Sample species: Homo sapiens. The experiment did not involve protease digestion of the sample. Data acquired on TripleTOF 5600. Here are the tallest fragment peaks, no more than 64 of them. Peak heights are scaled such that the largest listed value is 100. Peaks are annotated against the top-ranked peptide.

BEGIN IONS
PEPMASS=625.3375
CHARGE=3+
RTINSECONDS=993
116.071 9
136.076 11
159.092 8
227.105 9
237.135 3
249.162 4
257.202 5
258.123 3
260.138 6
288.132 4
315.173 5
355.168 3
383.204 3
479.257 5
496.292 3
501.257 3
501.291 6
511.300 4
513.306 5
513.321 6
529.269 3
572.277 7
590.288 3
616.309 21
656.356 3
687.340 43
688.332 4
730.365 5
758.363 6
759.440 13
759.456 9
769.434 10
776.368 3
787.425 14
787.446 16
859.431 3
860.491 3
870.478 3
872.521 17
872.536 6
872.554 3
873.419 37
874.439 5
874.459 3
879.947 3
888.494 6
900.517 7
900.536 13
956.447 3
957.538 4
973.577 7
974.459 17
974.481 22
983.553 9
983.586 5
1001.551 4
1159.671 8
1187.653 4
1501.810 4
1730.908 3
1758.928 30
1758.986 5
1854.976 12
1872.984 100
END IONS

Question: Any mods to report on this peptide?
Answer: None.

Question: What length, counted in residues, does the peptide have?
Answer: A total of 15 residues.

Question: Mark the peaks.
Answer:
116.071 y1 +P
529.269 y4 +RQE
616.309 y5 +S
687.340 y6 +A
873.419 y7 +W
974.459 y8 +T
496.292 b4
787.446 b6 +KY
900.536 b7 +L
1001.551 b8 +T
501.291 b8++
1187.653 b9 +W
1501.810 b12 +ASR
1758.928 b14 +QE
879.947 b14++
227.105 y2-H2O
355.168 y3-H2O
956.447 y8-H2O
479.257 b4-NH3
769.434 b6-H2O
983.553 b8-H2O
759.456 a6
872.536 a7
973.577 a8
1159.671 a9
1730.908 a14
258.123 internal WA
260.138 internal TW-CO
288.132 internal TW
315.173 internal ASR
383.204 internal PRE
501.257 internal WASR
511.300 internal PREK
136.076 Imm-Y
159.092 Imm-W
688.332 y6 iso1

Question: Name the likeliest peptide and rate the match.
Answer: LPREKYLTWASRQEP - 0.99

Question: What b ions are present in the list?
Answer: b4, b6, b7, b8, b9, b12 and b14.

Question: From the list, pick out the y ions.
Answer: y1, y4, y5, y6, y7 and y8.